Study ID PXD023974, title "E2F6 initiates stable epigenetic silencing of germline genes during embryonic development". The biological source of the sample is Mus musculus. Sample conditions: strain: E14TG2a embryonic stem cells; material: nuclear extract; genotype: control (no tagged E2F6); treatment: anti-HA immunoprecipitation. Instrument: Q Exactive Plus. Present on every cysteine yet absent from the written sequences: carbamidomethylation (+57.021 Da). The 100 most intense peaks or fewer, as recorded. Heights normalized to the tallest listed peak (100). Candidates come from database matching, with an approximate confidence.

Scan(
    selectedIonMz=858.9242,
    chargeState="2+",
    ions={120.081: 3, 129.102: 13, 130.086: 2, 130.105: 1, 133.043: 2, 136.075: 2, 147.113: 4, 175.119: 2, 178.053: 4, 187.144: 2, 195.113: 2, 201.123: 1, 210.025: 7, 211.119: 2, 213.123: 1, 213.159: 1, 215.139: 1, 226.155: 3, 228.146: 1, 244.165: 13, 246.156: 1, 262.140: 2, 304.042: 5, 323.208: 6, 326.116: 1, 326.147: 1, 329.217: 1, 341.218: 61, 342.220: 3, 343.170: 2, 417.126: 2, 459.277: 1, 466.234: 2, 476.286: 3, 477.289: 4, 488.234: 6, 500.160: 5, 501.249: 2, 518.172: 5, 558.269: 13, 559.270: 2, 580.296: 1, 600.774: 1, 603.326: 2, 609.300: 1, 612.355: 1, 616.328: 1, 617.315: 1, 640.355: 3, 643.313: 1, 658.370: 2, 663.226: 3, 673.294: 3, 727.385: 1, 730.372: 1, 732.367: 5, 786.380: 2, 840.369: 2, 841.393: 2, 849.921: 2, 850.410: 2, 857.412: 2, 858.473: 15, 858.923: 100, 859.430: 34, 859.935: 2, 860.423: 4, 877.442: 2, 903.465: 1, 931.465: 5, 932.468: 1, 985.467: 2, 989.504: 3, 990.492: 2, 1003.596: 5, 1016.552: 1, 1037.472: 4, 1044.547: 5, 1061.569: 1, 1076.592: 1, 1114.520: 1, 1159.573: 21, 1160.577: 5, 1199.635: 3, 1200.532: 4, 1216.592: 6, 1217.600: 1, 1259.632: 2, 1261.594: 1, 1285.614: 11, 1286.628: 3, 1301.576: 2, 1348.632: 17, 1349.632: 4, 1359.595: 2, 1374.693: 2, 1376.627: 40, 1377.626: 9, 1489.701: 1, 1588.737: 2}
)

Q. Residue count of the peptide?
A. 15 amino acid residues.

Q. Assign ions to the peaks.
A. 147.113 y1, 244.165 y2, 341.218 y3, 501.249 y4, 558.269 y5, 673.294 y6, 786.380 y7, 985.467 y9, 1114.520 y10, 1261.594 y11, 1489.701 y13, 228.146 b2, 343.170 b3, 603.326 b5, 732.367 b6, 931.465 b8, 466.234 b8(2+), 1044.547 b9, 1159.573 b10, 580.296 b10(2+), 1216.592 b11, 1376.627 b12, 129.102 y1-H2O, 130.086 y1-NH3, 226.155 y2-H2O, 323.208 y3-H2O, 211.119 b2-NH3, 326.147 b3-NH3, 1359.595 b12-NH3, 903.465 a8, 1016.552 a9, 1348.632 a12, 849.921 prec-H2O(2+), 850.410 prec-NH3(2+), 858.923 prec(2+), 195.113 int PP, 120.081 imm. F, 133.043 imm. C(cam), 130.105 y1-H2O iso1, 342.220 y3 iso1, 559.270 y5 iso1, 859.430 prec(2+) iso1, 859.935 prec(2+) iso2, 932.468 b8 iso1, 1160.577 b10 iso1, 1217.600 b11 iso1, 1349.632 a12 iso1, 1377.626 b12 iso1

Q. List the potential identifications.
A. {"ARDLFEQALDGCPPK": "99%"}

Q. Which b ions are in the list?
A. b2, b3, b5, b6, b8, b9, b10, b11 and b12.

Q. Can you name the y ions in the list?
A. y1, y2, y3, y4, y5, y6, y7, y9, y10, y11 and y13.

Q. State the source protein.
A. Pre-mRNA-splicing factor SYF1 (Xab2, Q9DCD2), residues 576 to 590.

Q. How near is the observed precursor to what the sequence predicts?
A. +2.2 ppm, based on a calculated m/z of 858.9223.